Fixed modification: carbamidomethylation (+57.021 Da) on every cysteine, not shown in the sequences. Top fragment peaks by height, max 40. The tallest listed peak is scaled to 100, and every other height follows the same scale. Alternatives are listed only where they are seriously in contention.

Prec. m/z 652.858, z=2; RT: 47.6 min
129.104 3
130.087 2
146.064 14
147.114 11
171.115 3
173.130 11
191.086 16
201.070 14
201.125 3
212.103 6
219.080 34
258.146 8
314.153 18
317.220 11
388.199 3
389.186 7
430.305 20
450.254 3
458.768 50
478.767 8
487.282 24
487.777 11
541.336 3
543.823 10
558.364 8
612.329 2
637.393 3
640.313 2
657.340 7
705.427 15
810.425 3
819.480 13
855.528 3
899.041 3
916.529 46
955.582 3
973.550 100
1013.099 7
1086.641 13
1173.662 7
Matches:
#1 MSIGPNFQLGLK | high, 99%
PTMs: none; Monoisotopic mass: 1303.6958 Da; Share of listed intensity explained: 90%; Measured neutral mass: 1303.701 Da; Order not fixed by the main ion series: G10-L11
Identified fragments: y_9 = 973.550, y_8²⁺ = 458.768, y_8 = 916.529, b_2 = 219.080, y_9²⁺ = 487.282, y_4 = 430.305, b_3-H2O = 314.153, a_2 = 191.086, y_6 = 705.427, b_2-H2O = 201.070, y_7 = 819.480, y_10 = 1086.641, y_3 = 317.220, internal SI-CO = 173.130, y_1 = 147.114, y_10²⁺ = 543.823, y_5 = 558.364, y_9-NH3²⁺ = 478.767, internal SIG = 258.146, y_11 = 1173.662, b_4 = 389.186, internal PNFQLG = 657.340, internal PN = 212.103, y_5-NH3 = 541.336, y_1-H2O = 129.104, internal SI = 201.125, y_8-NH3²⁺ = 450.254, internal IG = 171.115, y_1-NH3 = 130.087

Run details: The biological material was derived from Homo sapiens. Fragmentation technique: HCD.